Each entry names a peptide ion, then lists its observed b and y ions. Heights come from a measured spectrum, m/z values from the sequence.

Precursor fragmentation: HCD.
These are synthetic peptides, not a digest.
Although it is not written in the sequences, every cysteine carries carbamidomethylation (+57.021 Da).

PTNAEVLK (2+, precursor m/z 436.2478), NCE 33
[147.113,999] (y1),
[199.108,230] (b2),
[260.197,509] (y2),
[313.151,130] (b3),
[359.265,230] (y3),
[384.188,190] (b4),
[488.308,130] (y4),
[513.230,480] (b5),
[559.345,200] (y5),
[612.299,210] (b6),
[673.388,559] (y6),
[774.436,959] (y7)

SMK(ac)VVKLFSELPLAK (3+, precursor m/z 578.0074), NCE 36
[147.113,140] (y1),
[214.647,30] (y4++),
[218.150,350] (y2),
[219.080,120] (b2),
[271.189,30] (y5++),
[331.234,80] (y3),
[389.185,500] (b3),
[428.287,999] (y4),
[488.254,200] (b4),
[541.371,200] (y5),
[573.350,160] (y10++),
[587.322,120] (b5),
[622.884,60] (y11++),
[670.413,110] (y6),
[672.419,40] (y12++),
[715.417,10] (b6),
[757.445,529] (y7),
[828.501,90] (b7),
[904.514,390] (y8),
[975.570,10] (b8),
[1017.598,280] (y9),
[1145.693,110] (y10),
[1191.644,10] (b10),
[1244.761,50] (y11)

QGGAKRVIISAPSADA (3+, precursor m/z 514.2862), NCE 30
[186.087,53] (b2),
[205.082,999] (y2),
[276.119,42] (y3),
[314.146,21] (b4),
[405.751,32] (b8++),
[460.204,74] (y5),
[462.293,63] (b9++),
[505.809,53] (b10++),
[541.327,704] (b11++),
[550.309,32] (y11++),
[589.854,105] (b12++),
[633.370,725] (b13++),
[668.888,368] (b14++),
[726.402,715] (b15++),
[810.494,53] (b8),
[923.578,95] (b9),
[1010.611,53] (b10),
[1081.648,294] (b11)